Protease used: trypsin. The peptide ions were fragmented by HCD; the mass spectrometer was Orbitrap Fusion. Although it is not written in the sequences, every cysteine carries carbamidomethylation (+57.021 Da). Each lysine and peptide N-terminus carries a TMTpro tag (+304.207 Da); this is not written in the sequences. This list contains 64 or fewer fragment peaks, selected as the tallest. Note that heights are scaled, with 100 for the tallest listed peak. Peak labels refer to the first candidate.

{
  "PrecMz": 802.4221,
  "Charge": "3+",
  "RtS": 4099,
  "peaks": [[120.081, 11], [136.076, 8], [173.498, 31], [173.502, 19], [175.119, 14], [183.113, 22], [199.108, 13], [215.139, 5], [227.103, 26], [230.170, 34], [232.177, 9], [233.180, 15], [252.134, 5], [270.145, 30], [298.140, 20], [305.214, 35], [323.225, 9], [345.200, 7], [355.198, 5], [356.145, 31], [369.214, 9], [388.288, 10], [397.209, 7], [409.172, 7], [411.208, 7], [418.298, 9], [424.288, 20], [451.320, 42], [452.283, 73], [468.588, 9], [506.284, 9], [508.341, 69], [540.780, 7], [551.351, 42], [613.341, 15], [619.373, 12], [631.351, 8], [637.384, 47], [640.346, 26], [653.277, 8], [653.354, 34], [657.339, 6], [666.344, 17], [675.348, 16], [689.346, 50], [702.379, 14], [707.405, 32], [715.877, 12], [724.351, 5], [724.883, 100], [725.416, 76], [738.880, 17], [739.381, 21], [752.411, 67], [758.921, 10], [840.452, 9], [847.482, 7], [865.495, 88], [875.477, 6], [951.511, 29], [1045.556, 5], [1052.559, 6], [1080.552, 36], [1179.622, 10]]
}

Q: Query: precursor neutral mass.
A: The neutral mass is 2404.244 Da, from (m/z − 1.00728) × 3.

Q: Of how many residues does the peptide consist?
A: It has 16 residues.

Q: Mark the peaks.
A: y1 +K at 451.320, y2 +G at 508.341, y3 +E at 637.384, y4 +D at 752.411, y5 +I at 865.495, b1 +F at 452.283, b2 +V at 551.351, b4 +SS at 725.416, b6 +PE at 951.511, b7 +E at 1080.552, b8 +V at 1179.622, y3-H2O at 619.373, y5-H2O at 847.482, b4-H2O at 707.405, a1 at 424.288, a7 at 1052.559, int(PE-CO) at 199.108, int(PE) at 227.103, int(PEE) at 356.145, F immonium at 120.081, whole tag at 305.214

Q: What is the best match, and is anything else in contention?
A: FVSSPEEVM[Oxidation]DVIDEGK
Assignment confidence: 90%